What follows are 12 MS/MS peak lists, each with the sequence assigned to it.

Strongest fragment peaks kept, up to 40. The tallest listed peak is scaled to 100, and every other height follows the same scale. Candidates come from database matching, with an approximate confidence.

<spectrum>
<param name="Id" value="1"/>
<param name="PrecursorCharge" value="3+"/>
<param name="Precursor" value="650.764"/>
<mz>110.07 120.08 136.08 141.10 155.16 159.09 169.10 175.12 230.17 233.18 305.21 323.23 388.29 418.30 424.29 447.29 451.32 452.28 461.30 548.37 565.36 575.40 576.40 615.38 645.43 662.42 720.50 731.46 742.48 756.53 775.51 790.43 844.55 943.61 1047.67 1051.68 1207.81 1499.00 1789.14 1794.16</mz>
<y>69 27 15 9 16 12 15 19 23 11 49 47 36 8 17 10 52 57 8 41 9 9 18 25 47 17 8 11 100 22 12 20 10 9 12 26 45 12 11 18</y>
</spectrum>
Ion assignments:
451.32  y1
548.37  y2
645.43  y3
742.48  y4
452.28  b1
662.42  b3
775.51  b4
1207.81  b5
424.29  a1
756.53  int(PLLK[TMTpro])
120.08  F immonium
305.21  tag ion
Sequences that fit:
1. [TMTpro]-FPLLK[TMTpro]PPPK[TMTpro] picked at isotope +1 - very high, 99%

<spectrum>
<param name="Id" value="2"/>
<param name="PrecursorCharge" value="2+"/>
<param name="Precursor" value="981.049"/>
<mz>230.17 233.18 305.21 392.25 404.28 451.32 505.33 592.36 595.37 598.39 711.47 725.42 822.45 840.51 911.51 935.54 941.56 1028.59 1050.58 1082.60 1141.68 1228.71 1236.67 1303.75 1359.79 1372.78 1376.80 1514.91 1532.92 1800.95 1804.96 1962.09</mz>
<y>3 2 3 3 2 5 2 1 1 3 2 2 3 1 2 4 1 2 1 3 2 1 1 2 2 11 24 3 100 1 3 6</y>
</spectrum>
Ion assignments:
451.32  y1
595.37  y3
911.51  y7
1236.67  y10
404.28  b1
725.42  b4
1050.58  b7
305.21  tag ion
Sequences that fit:
1. [TMTpro]-VSFSPLN[Deamidated]SASAGSK[TMTpro] - high, 85%

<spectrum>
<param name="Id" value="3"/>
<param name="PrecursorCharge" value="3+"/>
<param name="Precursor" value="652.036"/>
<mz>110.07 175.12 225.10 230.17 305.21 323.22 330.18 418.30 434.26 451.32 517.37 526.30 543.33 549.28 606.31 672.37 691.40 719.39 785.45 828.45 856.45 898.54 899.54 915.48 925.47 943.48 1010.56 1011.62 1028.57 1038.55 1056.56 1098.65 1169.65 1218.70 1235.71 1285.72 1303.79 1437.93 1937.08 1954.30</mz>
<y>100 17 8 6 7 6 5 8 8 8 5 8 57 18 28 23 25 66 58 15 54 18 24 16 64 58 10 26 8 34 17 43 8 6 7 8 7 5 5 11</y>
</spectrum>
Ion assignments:
175.12  y1
543.33  y5
672.37  y6
785.45  y7
898.54  y8
1011.62  y9
1098.65  y10
1235.71  y11
434.26  b1
549.28  b2
606.31  b3
719.39  b4
856.45  b5
943.48  b6
1056.56  b7
1169.65  b8
330.18  y3-NH3
526.30  y5-NH3
925.47  b6-H2O
1038.55  b7-H2O
691.40  a4
828.45  a5
915.48  a6
1028.57  a7
225.10  int(HS)
110.07  H immonium
305.21  tag ion
Sequences that fit:
1. [TMTpro]-EN[Deamidated]GIHSLIIEPVTAR - very high, 99%

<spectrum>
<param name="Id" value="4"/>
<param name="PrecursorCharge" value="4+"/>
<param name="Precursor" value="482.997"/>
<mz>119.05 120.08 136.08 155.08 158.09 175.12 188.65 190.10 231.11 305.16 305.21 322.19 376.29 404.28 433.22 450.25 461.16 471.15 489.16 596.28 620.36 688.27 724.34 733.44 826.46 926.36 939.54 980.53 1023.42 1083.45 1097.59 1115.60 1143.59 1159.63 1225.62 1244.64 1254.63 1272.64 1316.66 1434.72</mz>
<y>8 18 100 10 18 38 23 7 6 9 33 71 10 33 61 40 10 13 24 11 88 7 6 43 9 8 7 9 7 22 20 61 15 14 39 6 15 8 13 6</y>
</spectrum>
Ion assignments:
175.12  y1
322.19  y2
450.25  y3
1083.45  y8
404.28  b1
620.36  b3
733.44  b4
1316.66  b9
158.09  y1-NH3
305.16  y2-NH3
433.22  y3-NH3
596.28  y4-NH3
376.29  a1
155.08  int(PG)
471.15  int(PGYE[Cation:Al])
120.08  F immonium
136.08  Y immonium
305.21  tag ion
Sequences that fit:
1. [TMTpro]-VTDLIPGYEYQFR + an aluminium ion in place of three protons (+23.958 Da) (site open) - high, 90%

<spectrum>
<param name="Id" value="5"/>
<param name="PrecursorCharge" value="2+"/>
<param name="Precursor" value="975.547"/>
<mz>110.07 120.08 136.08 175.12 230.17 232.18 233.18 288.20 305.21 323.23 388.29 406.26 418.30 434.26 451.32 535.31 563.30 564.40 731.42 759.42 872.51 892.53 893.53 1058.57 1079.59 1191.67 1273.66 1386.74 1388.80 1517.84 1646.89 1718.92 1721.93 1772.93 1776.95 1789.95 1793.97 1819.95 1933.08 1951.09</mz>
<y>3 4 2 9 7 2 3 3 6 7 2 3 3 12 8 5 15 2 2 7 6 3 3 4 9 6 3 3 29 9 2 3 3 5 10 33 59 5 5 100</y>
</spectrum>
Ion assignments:
175.12  y1
288.20  y2
892.53  y7
1191.67  y10
434.26  b1
563.30  b2
759.42  b4
872.51  b5
1058.57  b7
1273.66  b9
1386.74  b10
406.26  a1
535.31  a2
731.42  a4
136.08  Y immonium
305.21  tag ion
893.53  y7 M+1
Sequences that fit:
1. [TMTpro]-Q[Deamidated]EPVLGETNIYLLR - very high, 99%

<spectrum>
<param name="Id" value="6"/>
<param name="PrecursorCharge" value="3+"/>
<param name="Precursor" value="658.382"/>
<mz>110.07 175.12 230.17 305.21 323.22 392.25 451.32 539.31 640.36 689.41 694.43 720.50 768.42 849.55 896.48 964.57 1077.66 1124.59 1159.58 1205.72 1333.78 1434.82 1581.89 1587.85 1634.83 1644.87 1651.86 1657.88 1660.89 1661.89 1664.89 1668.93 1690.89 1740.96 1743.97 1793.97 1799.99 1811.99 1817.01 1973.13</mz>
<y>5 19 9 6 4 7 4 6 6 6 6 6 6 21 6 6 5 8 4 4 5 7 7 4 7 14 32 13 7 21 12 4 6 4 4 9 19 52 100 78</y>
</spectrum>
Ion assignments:
175.12  y1
720.50  y3
849.55  y4
964.57  y5
1077.66  y6
1205.72  y7
1333.78  y8
1434.82  y9
1581.89  y10
392.25  b1
539.31  b2
640.36  b3
768.42  b4
896.48  b5
1124.59  b7
1973.13  prec
305.21  tag ion
Sequences that fit:
1. [TMTpro]-SFTQQIDELK[TMTpro]R - very high, 99%

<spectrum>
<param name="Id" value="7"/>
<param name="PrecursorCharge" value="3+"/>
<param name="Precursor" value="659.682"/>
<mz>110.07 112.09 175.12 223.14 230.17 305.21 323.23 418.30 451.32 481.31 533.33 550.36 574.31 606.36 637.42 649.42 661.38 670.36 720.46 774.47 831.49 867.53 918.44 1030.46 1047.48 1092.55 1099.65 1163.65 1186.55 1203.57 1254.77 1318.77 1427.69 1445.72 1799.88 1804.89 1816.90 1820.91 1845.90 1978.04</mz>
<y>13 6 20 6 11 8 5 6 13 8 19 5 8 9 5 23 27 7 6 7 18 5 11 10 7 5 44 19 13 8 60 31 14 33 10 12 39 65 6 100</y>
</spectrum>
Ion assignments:
175.12  y1
223.14  y3++
574.31  y4
918.44  y7
1047.48  y8
1203.57  y10
418.30  b1
533.33  b2
661.38  b3
774.47  b4
831.49  b5
1030.46  y8-NH3
1186.55  y10-NH3
1427.69  y12-NH3
112.09  R-NH3 immonium
305.21  tag ion
Sequences that fit:
1. [TMTpro]-LN[Deamidated]QIGVENTEENRR - very high, 99%

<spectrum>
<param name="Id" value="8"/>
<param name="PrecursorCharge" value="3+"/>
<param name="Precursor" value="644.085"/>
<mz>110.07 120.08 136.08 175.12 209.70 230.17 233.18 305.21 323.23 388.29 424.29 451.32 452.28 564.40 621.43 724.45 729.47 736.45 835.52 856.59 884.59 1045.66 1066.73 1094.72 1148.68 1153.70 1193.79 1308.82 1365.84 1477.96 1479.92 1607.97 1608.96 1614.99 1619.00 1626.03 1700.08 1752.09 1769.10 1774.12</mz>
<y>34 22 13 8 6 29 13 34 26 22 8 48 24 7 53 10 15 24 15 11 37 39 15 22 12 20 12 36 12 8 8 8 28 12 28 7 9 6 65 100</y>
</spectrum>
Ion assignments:
451.32  y1
564.40  y2
621.43  y3
736.45  y4
835.52  y5
1045.66  y7
1477.96  y8
452.28  b1
884.59  b2
1094.72  b4
1193.79  b5
1308.82  b6
1365.84  b7
424.29  a1
856.59  a2
1066.73  a4
120.08  F immonium
305.21  tag ion
Sequences that fit:
1. [TMTpro]-FK[TMTpro]PIVDGLK[TMTpro] picked at isotope +1 - very high, 99%

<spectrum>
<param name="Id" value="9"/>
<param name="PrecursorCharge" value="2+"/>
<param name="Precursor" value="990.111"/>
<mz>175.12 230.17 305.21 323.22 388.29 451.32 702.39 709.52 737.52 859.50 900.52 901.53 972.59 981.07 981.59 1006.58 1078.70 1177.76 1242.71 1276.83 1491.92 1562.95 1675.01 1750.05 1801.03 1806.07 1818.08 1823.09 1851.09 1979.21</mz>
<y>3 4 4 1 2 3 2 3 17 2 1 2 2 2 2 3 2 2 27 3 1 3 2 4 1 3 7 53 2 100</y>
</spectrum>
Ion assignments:
175.12  y1
702.39  y7
900.52  y9
737.52  b1
1078.70  b4
1177.76  b5
1276.83  b6
1491.92  b9
1562.95  b10
709.52  a1
305.21  tag ion
901.53  y9 M+1
Sequences that fit:
1. [TMTpro]-K[TMTpro]PMIVVGSAALQR picked at isotope +1 - high, 90%

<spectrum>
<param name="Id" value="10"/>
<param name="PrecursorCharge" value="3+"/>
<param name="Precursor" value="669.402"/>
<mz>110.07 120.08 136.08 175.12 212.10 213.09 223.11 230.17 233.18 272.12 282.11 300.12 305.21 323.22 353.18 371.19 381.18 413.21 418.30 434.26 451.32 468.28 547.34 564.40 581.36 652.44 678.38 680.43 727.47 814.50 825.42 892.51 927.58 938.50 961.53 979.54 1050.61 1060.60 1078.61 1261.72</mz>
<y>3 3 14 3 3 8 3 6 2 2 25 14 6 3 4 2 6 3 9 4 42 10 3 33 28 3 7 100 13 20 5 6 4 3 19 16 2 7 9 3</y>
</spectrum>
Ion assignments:
451.32  y1
564.40  y2
727.47  y3
814.50  y4
927.58  y5
468.28  b1
581.36  b2
680.43  b3
892.51  b5
979.54  b6
1078.61  b7
961.53  b6-H2O
1060.60  b7-H2O
652.44  a3
1050.61  a7
213.09  int(PD)
282.11  int(PDS-H2O)
300.12  int(PDS)
136.08  Y immonium
305.21  tag ion
Sequences that fit:
1. [TMTpro]-YLVPDSVISYIK[TMTpro] picked at isotope +1 - very high, 99%

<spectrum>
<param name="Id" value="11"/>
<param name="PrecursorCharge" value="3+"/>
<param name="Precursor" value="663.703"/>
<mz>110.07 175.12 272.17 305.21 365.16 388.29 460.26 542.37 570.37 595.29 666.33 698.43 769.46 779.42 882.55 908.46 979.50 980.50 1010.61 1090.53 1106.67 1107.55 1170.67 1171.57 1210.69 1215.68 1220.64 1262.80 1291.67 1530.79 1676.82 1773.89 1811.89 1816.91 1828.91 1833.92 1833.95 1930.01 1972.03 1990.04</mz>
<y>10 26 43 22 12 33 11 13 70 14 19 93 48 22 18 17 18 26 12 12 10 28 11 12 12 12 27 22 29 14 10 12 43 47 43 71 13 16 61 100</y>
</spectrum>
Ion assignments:
175.12  y1
272.17  y2
595.29  y5
666.33  y6
779.42  y7
908.46  y8
979.50  y9
1107.55  y10
1220.64  y11
1291.67  y12
570.37  b2
698.43  b3
769.46  b4
882.55  b5
1010.61  b6
1210.69  b8
1090.53  y10-NH3
542.37  a2
110.07  H immonium
305.21  tag ion
Sequences that fit:
1. K[TMTpro]HQALQAEIAGHEPR - high, 95%

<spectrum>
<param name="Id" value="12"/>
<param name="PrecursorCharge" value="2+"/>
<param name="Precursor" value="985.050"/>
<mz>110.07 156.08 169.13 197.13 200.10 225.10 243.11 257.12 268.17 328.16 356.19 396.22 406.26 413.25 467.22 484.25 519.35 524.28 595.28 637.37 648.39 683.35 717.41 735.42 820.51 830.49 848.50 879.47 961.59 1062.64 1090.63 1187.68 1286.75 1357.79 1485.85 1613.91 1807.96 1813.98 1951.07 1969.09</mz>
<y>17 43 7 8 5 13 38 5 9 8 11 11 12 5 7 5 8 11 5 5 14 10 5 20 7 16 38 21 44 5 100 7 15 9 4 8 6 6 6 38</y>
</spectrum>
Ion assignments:
156.08  y1
243.11  y2
356.19  y3
484.25  y4
683.35  y6
879.47  y8
406.26  b1
519.35  b2
648.39  b3
735.42  b4
848.50  b5
961.59  b6
1090.63  b7
1187.68  b8
1286.75  b9
1357.79  b10
1485.85  b11
1613.91  b12
225.10  y2-H2O
467.22  y4-NH3
595.28  y5-NH3
717.41  b4-H2O
830.49  b5-H2O
820.51  a5
1062.64  a7
1969.09  prec
169.13  int(PV-CO)
197.13  int(PV)
200.10  int(AQ)
257.12  int(QQ)
268.17  int(PVA)
328.16  int(AQQ)
396.22  int(PVAQ)
524.28  int(PVAQQ)
637.37  int(PVAQQI)
110.07  H immonium
Sequences that fit:
1. [TMTpro]-TIESILEPVAQQISH - very high, 99%

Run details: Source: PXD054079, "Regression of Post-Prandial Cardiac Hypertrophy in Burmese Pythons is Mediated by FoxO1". The specimen is from Python bivittatus. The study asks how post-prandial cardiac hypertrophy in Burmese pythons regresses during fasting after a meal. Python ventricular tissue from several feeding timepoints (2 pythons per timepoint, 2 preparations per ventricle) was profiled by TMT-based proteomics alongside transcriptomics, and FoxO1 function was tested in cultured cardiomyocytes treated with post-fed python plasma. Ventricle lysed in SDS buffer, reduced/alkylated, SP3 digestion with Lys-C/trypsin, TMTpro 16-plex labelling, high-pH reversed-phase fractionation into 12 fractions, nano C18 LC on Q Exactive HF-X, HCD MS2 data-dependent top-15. Proteolysis was carried out with trypsin. Spectrometer: Q Exactive HF-X. Fragment m/z values are singly charged equivalents where a charge could be assigned, and as recorded otherwise.